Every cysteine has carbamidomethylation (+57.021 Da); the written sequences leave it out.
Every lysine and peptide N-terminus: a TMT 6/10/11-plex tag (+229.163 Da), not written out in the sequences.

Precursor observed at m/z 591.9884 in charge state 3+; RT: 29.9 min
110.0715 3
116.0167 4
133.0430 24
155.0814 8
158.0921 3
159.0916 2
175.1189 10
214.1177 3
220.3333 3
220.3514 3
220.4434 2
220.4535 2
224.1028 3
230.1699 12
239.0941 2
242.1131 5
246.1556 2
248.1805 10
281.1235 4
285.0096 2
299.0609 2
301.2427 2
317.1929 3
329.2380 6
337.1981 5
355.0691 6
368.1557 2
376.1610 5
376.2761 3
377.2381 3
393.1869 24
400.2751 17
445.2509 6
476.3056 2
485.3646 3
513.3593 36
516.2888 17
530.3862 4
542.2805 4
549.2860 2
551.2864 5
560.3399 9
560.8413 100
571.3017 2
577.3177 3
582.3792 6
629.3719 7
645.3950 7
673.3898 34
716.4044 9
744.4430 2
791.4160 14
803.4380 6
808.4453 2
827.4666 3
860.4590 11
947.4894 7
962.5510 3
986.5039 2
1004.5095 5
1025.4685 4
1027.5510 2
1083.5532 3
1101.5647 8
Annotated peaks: 133.0430 -> Imm-C(cam); 155.0814 -> int. PG; 158.0921 -> y1-NH3; 175.1189 -> y1; 224.1028 -> int. PGS-H2O; 230.1699 -> whole tag; 242.1131 -> int. PGS; 246.1556 -> y2; 301.2427 -> a1; 317.1929 -> y3; 329.2380 -> b1; 400.2751 -> b2; 445.2509 -> y4; 485.3646 -> a3; 513.3593 -> b3; 516.2888 -> y5; 542.2805 -> y12-H2O²⁺; 551.2864 -> y12²⁺; 629.3719 -> y6; 645.3950 -> a4; 673.3898 -> b4; 716.4044 -> y7; 803.4380 -> y8; 827.4666 -> b6; 860.4590 -> y9; 947.4894 -> y10; 986.5039 -> y11-H2O; 1004.5095 -> y11; 1083.5532 -> y12-H2O; 1101.5647 -> y12
Best candidate: VAICPGSGSSLAQAAR [0.99]
Modifications: only the fixed ones | Precursor mass error: +1.6 ppm | Share of listed intensity explained: 52% | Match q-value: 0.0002 | Organism: Oceanidesulfovibrio marinus | Measured neutral mass: 1772.943 Da | Stretches of unproven order: none

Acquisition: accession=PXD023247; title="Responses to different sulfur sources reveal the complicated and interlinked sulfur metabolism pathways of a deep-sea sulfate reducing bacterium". The sample was obtained from Oceanidesulfovibrio marinus. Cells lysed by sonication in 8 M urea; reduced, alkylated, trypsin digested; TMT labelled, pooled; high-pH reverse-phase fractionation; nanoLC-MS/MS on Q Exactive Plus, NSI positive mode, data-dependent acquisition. Conditions of this sample: run type: fraction series; strain: CS1; material: cells. The peptides result from digestion with trypsin. Instrument used: Q Exactive Plus. Fragmentation used: HCD.